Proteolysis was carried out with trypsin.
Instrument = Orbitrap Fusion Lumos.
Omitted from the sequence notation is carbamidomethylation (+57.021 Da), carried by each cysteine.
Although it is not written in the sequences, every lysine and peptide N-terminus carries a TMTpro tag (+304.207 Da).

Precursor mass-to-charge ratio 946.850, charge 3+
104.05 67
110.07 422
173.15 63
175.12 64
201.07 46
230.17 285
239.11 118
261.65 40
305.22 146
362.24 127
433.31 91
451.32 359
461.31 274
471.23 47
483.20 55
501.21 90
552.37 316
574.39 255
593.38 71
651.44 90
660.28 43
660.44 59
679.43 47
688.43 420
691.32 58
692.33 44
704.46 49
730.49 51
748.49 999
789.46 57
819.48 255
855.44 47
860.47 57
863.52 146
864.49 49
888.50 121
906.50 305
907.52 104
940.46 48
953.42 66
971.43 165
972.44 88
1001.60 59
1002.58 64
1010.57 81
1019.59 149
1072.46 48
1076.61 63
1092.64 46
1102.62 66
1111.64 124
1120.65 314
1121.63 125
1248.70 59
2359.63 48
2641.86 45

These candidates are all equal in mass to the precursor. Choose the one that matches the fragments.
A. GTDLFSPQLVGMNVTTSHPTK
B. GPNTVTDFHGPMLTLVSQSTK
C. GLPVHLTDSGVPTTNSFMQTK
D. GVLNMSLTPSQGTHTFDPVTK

GVLNMSLTPSQGTHTFDPVTK, labeled D. Ion matches (b and y): 3 for A, 3 for B, 3 for C and 15 for D.

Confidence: 99%
Ions assigned: 104.05 Imm-M, 110.07 Imm-H, 239.11 int(TH), 305.22 tag ion, 362.24 b1, 433.31 a2, 451.32 y1, 461.31 b2, 501.21 int(HTFD), 552.37 y2, 574.39 b3, 651.44 y3, 660.44 a4, 688.43 b4, 730.49 y4-18, 748.49 y4, 819.48 b5, 863.52 y5, 888.50 b6-18, 906.50 b6, 1019.59 b7, 1092.64 a8, 1111.64 y7, 1120.65 b8, 1248.70 y8